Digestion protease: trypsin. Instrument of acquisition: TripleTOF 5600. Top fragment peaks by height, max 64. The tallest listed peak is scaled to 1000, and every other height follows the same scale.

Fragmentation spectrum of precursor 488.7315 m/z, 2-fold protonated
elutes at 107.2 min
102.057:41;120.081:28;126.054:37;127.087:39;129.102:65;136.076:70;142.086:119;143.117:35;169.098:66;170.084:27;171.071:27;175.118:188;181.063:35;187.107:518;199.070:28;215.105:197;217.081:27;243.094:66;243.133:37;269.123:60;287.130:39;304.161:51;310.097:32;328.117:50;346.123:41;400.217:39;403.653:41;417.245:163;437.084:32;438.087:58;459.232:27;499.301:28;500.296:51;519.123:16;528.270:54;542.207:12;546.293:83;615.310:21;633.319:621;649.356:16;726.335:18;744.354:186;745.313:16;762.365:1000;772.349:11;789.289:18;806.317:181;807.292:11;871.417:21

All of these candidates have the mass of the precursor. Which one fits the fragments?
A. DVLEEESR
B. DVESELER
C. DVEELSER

B

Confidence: almost certain
Explained peaks: y1 175.118, y2 304.161, y3 417.245, y4 546.293, y5 633.319, y6 762.365, b2 215.105, y2-NH3 287.130, y3-NH3 400.217, y4-H2O 528.270, y5-H2O 615.310, y6-H2O 744.354, b5-H2O 542.207, a2 187.107, internal-ES-H2O 199.070, internal-ES 217.081, internal-EL 243.133, internal-ESE 346.123